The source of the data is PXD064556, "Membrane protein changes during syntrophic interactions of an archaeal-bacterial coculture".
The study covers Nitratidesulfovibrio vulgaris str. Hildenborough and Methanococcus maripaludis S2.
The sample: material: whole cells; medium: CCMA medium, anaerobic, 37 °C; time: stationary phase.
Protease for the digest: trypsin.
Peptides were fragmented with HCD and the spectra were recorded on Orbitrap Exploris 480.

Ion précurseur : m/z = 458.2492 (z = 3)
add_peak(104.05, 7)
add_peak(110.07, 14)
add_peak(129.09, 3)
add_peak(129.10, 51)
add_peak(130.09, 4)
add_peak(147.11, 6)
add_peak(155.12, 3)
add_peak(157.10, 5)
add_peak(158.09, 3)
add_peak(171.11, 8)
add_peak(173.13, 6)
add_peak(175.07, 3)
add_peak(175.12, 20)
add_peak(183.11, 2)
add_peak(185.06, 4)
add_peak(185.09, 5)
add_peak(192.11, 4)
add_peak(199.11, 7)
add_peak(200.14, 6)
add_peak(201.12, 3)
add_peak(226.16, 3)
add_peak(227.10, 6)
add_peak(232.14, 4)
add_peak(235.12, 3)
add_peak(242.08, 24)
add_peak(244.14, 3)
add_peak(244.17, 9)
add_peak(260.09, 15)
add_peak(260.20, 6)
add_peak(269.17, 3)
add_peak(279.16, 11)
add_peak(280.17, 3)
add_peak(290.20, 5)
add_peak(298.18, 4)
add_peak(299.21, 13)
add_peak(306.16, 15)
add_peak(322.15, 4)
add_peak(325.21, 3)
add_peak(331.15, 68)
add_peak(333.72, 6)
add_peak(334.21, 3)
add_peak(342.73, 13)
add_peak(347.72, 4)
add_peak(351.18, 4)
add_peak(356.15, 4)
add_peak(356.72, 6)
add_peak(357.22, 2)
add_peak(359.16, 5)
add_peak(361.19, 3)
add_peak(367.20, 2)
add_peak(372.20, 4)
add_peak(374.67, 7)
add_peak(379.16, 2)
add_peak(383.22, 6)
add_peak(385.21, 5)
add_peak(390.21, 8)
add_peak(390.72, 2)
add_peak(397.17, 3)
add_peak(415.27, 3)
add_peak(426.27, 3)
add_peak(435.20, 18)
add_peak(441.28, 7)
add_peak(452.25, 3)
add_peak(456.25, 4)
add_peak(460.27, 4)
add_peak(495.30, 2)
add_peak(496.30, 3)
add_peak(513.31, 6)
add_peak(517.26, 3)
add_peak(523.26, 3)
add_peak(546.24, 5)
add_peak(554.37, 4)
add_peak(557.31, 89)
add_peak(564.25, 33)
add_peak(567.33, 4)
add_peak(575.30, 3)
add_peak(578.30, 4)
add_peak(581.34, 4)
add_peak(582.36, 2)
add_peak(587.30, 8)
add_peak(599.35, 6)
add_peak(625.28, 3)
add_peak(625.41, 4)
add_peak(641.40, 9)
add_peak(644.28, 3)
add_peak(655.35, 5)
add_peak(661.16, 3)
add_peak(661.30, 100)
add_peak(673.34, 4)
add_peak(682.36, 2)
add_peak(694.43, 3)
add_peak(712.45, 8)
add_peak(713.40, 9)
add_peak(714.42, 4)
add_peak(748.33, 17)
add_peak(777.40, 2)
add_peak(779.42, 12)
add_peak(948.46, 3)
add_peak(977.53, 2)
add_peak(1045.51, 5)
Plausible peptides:
* AKKPSLSPEEMR - 0.98
Modifications: none | Chemical formula: C58H101N17O19S | Calculated monoisotopic mass: 1371.7180 Da | Intensity explained: 48% | Protein: Protein RecA (recA, P62214) | Residues: 2-13 | Protein's organism: Nitratidesulfovibrio vulgaris
Fragment ions: 104.05 is imm M, 157.10 is int PS-CO, 158.09 is y1-NH3, 173.13 is int SL-CO, 175.12 is y1, 183.11 is b2-NH3, 185.09 is int PS, 199.11 is int PE-CO, 200.14 is b2, 201.12 is int SL, 226.16 is int KP, 227.10 is int PE, 280.17 is int PSL-H2O, 298.18 is int PSL, 306.16 is y2, 322.15 is y5-H2O 2+, 331.15 is y5 2+, 347.72 is b7-H2O 2+, 356.15 is int PEE, 356.72 is b7 2+, 374.67 is y6 2+, 385.21 is int PSLS, 426.27 is int KPSL, 435.20 is y3, 441.28 is int KKPS, 452.25 is parent-H2O 3+, 495.30 is b5-NH3, 523.26 is y9 2+, 546.24 is y4-H2O, 564.25 is y4, 578.30 is y10-H2O 2+, 587.30 is y10 2+, 625.41 is b6, 644.28 is y5-NH3, 661.30 is y5, 694.43 is b7-H2O, 712.45 is b7, 748.33 is y6, 1045.51 is y9